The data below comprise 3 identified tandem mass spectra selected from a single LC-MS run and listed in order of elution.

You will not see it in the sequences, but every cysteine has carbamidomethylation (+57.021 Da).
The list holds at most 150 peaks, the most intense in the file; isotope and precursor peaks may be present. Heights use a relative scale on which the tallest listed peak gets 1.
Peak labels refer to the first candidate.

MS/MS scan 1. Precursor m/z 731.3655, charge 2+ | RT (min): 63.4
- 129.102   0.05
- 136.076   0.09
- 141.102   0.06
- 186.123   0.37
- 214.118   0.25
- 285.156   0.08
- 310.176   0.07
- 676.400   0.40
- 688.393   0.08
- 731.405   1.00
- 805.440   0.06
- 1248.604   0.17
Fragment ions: 310.176 [y2 +YK], 676.400 [y6], 805.440 [y7 +E], 1248.604 [y11], 214.118 [b2 +NV], 285.156 [b3 +A], 129.102 [y1-H2O], 186.123 [a2], 136.076 [imm. Y]
Sequence: NVAENEEPGIVYK (90%)
PTMs: none; Molecular formula: C64H100N16O23; Calculated mass: 1460.7147 Da; Cleavages seen: 5 of 12; Protein match: H(+)-transporting two-sector ATPase (PBANKA_1410400, A0A509ARF6); Position in protein: 4-16

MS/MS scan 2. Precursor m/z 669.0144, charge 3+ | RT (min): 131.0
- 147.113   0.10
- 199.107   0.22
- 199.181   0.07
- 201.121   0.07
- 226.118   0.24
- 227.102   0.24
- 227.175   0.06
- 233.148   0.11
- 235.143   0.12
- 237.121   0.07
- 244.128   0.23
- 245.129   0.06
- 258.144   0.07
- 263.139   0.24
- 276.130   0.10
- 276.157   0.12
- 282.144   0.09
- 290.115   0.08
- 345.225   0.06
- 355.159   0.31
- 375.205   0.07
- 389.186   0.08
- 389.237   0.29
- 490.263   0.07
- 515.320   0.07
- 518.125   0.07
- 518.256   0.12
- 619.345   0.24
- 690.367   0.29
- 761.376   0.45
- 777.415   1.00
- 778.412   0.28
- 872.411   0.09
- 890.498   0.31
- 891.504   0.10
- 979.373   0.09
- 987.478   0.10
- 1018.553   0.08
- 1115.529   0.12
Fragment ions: 147.113 [y1 +K], 276.157 [y2 +E], 389.237 [y3 +L], 619.345 [y5 +MV], 777.415 [y7 +SA], 890.498 [y8 +I], 1018.553 [y9 +Q], 244.128 [b2 +DK], 761.376 [b7], 987.478 [b9 +PE], 1115.529 [b10 +Q], 258.144 [y2-H2O], 226.118 [b2-H2O], 227.102 [b2-NH3], 263.139 [b5-H2O 2+], 199.107 [int. PT], 201.121 [int. IS], 290.115 [int. SAM], 355.159 [int. PEQ], 389.186 [int. SAMV], 518.256 [int. PTTFA], 245.129 [b2 13C], 778.412 [y7 13C], 891.504 [y8 13C]
Sequence: DKPTTFAPEQISAMVLEK (99%)
PTMs: none; Molecular formula: C89H145N21O29S; Calculated mass: 2004.0238 Da; Cleavages seen: 9 of 17; Protein match: Endoplasmic reticulum chaperone BIP (BIP, A0A509AJG0); Position in protein: 133-150

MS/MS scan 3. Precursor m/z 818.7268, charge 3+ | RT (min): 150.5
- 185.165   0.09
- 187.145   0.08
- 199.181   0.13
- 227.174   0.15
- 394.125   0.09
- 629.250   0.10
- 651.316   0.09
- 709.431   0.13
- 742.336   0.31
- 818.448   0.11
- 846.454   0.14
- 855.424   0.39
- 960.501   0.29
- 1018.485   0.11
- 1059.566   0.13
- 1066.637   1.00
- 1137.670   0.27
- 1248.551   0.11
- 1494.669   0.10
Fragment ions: 846.454 [y7], 960.501 [y8 +N], 1059.566 [y9 +V], 629.250 [b5], 742.336 [b6 +I], 855.424 [b7 +I], 1018.485 [b8 +Y], 1248.551 [b10 +DD], 1494.669 [b12 +FV], 199.181 [int. II-CO], 227.174 [int. II], 394.125 [int. YDD]
Sequence: LHMSCIIYDDFVNTNELIEK (90%)
PTMs: only the fixed ones; Molecular formula: C108H168N26O35S2; Calculated mass: 2453.1607 Da; Cleavages seen: 8 of 19; Protein match: Elongation factor 1-beta, putative (PBANKA_0814200, A0A509AKU6); Position in protein: 186-205

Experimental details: Protease: trypsin. These spectra were measured on Q Exactive Plus.